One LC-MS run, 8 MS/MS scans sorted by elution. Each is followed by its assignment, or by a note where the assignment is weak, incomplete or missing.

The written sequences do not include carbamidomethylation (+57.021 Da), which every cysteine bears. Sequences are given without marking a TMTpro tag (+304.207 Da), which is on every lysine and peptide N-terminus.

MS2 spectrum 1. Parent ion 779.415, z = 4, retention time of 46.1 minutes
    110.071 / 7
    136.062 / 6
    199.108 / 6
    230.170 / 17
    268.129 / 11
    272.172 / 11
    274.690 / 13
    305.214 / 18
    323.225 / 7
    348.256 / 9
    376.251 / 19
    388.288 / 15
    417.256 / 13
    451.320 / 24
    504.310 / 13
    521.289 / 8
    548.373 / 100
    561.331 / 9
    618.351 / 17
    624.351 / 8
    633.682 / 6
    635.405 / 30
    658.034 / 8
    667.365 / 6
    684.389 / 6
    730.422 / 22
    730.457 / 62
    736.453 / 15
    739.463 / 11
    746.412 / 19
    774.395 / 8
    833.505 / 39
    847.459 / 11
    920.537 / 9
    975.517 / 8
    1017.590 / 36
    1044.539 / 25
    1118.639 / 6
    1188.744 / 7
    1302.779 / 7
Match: AQGGQTQS[Phospho]PTKSHTPSPTSPK (fairly confident); or AQGGQTQSPTKS[Phospho]HTPSPTSPK (doubtful); or AQGGQTQSPT[Phospho]KSHTPSPTSPK (doubtful)
Peaks accounted for (first sequence):
| m/z | ion |
|---|---|
| 110.071 | immonium H |
| 199.108 | internal PT |
| 274.690 | y2^2 |
| 305.214 | tag ion |
| 348.256 | a1 |
| 376.251 | b1 |
| 417.256 | y5^2 |
| 451.320 | y1 |
| 504.310 | b2 |
| 548.373 | y2 |
| 561.331 | b3 |
| 618.351 | b4 |
| 635.405 | y3 |
| 736.453 | y4 |
| 746.412 | b5 |
| 833.505 | y5 |
| 847.459 | b6 |
| 920.537 | y6 |
| 975.517 | b7 |
| 1017.590 | y7 |
| 1044.539 | b8-H3PO4 |
| 1118.639 | y8 |

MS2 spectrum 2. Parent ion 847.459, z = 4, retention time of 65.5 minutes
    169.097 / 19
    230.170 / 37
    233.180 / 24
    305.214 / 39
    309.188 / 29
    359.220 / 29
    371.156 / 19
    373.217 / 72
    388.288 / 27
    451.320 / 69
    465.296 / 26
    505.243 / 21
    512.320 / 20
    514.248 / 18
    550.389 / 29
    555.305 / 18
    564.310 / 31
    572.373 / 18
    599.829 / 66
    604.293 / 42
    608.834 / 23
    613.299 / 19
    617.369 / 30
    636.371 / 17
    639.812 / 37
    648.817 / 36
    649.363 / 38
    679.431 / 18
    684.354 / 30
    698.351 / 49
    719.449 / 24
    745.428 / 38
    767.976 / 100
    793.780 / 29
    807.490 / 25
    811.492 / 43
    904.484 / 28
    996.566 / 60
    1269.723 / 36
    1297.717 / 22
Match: RSS[Phospho]QPSPTAVPASDSPPTKQEVK (leaning); or RS[Phospho]SQPSPTAVPASDSPPTKQEVK (doubtful)
Peaks accounted for (first sequence):
| m/z | ion |
|---|---|
| 169.097 | internal PA |
| 305.214 | tag ion |
| 309.188 | b3-H3PO4^2 |
| 371.156 | internal PASD |
| 373.217 | b4-H3PO4^2 |
| 451.320 | y1 |
| 505.243 | b6-H2O^2 |
| 512.320 | y8^3 |
| 514.248 | b6^2 |
| 550.389 | y2 |
| 564.310 | b8-H3PO4^2 |
| 599.829 | b9-H3PO4^2 |
| 604.293 | b8-H2O^2 |
| 613.299 | b8^2 |
| 617.369 | b3-H3PO4 |
| 639.812 | b9-H2O^2 |
| 648.817 | b9^2 |
| 649.363 | b10-H3PO4^2 |
| 679.431 | y3 |
| 698.351 | b10^2 |
| 719.449 | y7^2 |
| 745.428 | b4-H3PO4 |
| 767.976 | y8^2 |
| 807.490 | y4 |
| 811.492 | y9^2 |
| 996.566 | y13^2 |
| 1297.717 | b10-H3PO4 |

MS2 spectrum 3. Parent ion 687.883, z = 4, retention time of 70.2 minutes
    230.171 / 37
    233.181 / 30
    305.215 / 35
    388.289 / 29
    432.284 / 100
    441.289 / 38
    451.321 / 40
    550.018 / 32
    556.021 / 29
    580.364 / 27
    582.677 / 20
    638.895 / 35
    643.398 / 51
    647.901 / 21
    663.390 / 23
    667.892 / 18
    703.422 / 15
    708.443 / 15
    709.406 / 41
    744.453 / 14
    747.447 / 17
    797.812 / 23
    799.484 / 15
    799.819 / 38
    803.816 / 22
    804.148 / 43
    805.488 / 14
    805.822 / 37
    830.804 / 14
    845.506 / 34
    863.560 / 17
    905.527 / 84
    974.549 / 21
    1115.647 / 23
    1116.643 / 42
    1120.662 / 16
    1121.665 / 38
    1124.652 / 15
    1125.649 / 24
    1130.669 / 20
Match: GKS[Phospho]PVSKS[Phospho]PVEEK (fairly confident); or GKS[Phospho]PVS[Phospho]KSPVEEK (doubtful)
Peaks accounted for (first sequence):
| m/z | ion |
|---|---|
| 305.215 | tag ion |
| 432.284 | b3-H3PO4^2 |
| 451.321 | y1 |
| 580.364 | y2 |
| 663.390 | parent-H3PO4^4 |
| 709.406 | y3 |
| 747.447 | y8-H3PO4^2 |
| 845.506 | y10-H3PO4^2 |
| 863.560 | b3-H3PO4 |
| 905.527 | y5 |
| 974.549 | y6-H3PO4 |

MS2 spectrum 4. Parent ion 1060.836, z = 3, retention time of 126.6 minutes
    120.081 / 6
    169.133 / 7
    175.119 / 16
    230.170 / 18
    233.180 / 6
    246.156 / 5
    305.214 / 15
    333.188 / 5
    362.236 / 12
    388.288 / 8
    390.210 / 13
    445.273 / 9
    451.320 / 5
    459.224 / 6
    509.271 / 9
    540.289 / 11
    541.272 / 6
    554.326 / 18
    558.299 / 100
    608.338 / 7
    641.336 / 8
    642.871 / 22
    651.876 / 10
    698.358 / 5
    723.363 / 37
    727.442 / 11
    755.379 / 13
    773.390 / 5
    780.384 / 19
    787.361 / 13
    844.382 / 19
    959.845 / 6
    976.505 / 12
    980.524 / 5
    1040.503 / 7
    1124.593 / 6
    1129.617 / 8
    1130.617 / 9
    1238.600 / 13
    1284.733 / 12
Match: GM[Oxidation]YDGPVFDLTTT[Phospho]PKGGT[Phospho]PAGSAR (leaning); or GM[Oxidation]YDGPVFDLT[Phospho]TTPKGGT[Phospho]PAGSAR (doubtful); or GM[Oxidation]YDGPVFDLTT[Phospho]TPKGGT[Phospho]PAGSAR (doubtful)
Peaks accounted for (first sequence):
| m/z | ion |
|---|---|
| 120.081 | immonium F |
| 175.119 | y1 |
| 246.156 | y2 |
| 305.214 | tag ion |
| 333.188 | y3 |
| 362.236 | b1 |
| 390.210 | y4 |
| 445.273 | b2-CH4SO |
| 459.224 | internal PVFD |
| 509.271 | b2 |
| 540.289 | y6-H2O |
| 541.272 | y6-NH3 |
| 558.299 | y6 |
| 608.338 | b3-CH4SO |
| 641.336 | y7-H3PO4 |
| 642.871 | y11-H3PO4^2 |
| 698.358 | y8-H3PO4 |
| 723.363 | b4-CH4SO |
| 755.379 | y9-H3PO4 |
| 780.384 | b5-CH4SO |
| 787.361 | b4 |
| 844.382 | b5 |
| 976.505 | b7-CH4SO |
| 1040.503 | b7 |
| 1238.600 | b9-CH4SO |
| 1284.733 | y11-H3PO4 |

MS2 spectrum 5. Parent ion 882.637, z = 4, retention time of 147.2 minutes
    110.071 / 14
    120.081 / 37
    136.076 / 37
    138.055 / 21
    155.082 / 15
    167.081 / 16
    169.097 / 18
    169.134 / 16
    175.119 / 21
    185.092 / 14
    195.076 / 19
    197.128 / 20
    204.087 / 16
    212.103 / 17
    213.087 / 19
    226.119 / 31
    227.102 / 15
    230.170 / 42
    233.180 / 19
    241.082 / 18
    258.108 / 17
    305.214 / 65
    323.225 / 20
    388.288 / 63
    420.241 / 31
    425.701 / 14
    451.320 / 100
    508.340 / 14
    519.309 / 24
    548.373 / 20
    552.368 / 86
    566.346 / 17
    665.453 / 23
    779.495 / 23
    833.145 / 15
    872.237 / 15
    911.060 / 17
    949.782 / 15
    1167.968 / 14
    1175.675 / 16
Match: DVM[Oxidation]S[Phospho]DETNNEETES[Phospho]PSQEFVNITK (tentative); or DVM[Oxidation]S[Phospho]DET[Phospho]NNEETESPSQEFVNITK (doubtful); or DVM[Oxidation]S[Phospho]DETNNEETESPS[Phospho]QEFVNITK (doubtful); or DVM[Oxidation]S[Phospho]DETNNEET[Phospho]ESPSQEFVNITK (doubtful)
Peaks accounted for (first sequence):
| m/z | ion |
|---|---|
| 120.081 | immonium F |
| 305.214 | tag ion |
| 420.241 | b1 |
| 451.320 | y1 |
| 519.309 | b2 |
| 552.368 | y2 |
| 665.453 | y3 |
| 779.495 | y4 |

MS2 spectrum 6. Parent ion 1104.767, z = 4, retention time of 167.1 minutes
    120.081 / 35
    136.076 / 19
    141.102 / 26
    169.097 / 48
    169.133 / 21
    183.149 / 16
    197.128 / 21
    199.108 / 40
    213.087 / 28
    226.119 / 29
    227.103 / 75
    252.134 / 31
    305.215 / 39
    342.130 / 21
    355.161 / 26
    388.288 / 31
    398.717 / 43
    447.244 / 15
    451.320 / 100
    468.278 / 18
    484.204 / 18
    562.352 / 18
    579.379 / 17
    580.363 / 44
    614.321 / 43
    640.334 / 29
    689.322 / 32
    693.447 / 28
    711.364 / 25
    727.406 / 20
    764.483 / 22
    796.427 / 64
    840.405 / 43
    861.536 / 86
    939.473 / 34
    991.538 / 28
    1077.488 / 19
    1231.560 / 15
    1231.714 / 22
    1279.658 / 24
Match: GHDLS[Phospho]PLASDILTNTS[Phospho]GSM[Oxidation]DEGDDYLPATTPALEK (doubtful); or GHDLS[Phospho]PLASDILTNTSGS[Phospho]M[Oxidation]DEGDDYLPATTPALEK (doubtful); or GHDLS[Phospho]PLASDILT[Phospho]NTSGSM[Oxidation]DEGDDYLPATTPALEK (doubtful); or GHDLS[Phospho]PLASDILTNTSGSM[Oxidation]DEGDDY[Phospho]LPATTPALEK (doubtful)
Peaks accounted for (first sequence):
| m/z | ion |
|---|---|
| 136.076 | immonium Y |
| 141.102 | internal PA-CO |
| 169.097 | internal PA |
| 199.108 | internal TP |
| 305.215 | tag ion |
| 398.717 | b5-H3PO4^2 |
| 447.244 | b6-H3PO4^2 |
| 451.320 | y1 |
| 562.352 | y2-H2O |
| 580.363 | y2 |
| 614.321 | b3 |
| 640.334 | b10-H3PO4^2 |
| 689.322 | b10^2 |
| 693.447 | y3 |
| 727.406 | b4 |
| 764.483 | y4 |
| 796.427 | b5-H3PO4 |
| 861.536 | y5 |
| 1231.714 | y9 |
| 1279.658 | b10-H3PO4 |

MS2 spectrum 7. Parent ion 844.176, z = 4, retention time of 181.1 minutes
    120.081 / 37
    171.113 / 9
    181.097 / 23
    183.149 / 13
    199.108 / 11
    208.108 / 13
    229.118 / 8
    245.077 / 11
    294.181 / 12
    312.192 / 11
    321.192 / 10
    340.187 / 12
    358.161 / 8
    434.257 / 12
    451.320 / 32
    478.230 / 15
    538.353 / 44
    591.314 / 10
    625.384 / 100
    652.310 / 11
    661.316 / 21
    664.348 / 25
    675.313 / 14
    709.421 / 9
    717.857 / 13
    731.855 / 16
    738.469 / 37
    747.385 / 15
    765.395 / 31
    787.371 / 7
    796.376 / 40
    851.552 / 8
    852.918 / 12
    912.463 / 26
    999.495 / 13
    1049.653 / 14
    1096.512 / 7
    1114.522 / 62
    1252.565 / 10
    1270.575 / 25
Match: ETETFSDSS[Phospho]PIEIIDEFPTLISSK (fairly confident); or ETETFSDS[Phospho]SPIEIIDEFPTLISSK (doubtful)
Peaks accounted for (first sequence):
| m/z | ion |
|---|---|
| 120.081 | immonium F |
| 171.113 | internal PT-CO |
| 181.097 | internal PT-H2O |
| 199.108 | internal PT |
| 229.118 | internal ID |
| 245.077 | internal DE |
| 294.181 | internal PTL-H2O |
| 312.192 | internal PTL |
| 340.187 | internal PIE |
| 358.161 | internal IDE |
| 434.257 | b1 |
| 451.320 | y1 |
| 538.353 | y2 |
| 625.384 | y3 |
| 664.348 | b3 |
| 738.469 | y4 |
| 747.385 | b4-H2O |
| 765.395 | b4 |
| 851.552 | y5 |
| 912.463 | b5 |
| 999.495 | b6 |
| 1049.653 | y7 |
| 1096.512 | b7-H2O |
| 1114.522 | b7 |
| 1270.575 | b9-H3PO4 |

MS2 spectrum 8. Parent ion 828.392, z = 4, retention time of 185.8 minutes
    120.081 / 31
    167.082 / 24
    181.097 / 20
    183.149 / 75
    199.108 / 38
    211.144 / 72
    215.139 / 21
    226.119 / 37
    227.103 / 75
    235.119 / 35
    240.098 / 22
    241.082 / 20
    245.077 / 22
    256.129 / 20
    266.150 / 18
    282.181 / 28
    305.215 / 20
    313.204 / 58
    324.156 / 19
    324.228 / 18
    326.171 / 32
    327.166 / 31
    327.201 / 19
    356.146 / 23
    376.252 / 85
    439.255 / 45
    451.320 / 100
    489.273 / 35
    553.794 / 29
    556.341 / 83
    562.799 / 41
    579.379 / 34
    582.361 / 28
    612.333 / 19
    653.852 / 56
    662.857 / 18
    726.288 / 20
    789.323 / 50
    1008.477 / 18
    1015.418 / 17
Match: QFDS[Phospho]PM[Oxidation]PS[Phospho]PFQGGSFTLPLDVMK (tentative)
Peaks accounted for:
| m/z | ion |
|---|---|
| 120.081 | immonium F |
| 305.215 | tag ion |
| 451.320 | y1 |
| 582.361 | y2 |
| 1008.477 | b6-H3PO4 |

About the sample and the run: The sample under study is from Homo sapiens. Sample details: material: cortical organoids. The digesting enzyme was trypsin. Instrument used: Orbitrap Fusion Lumos. Fragmentation used: HCD.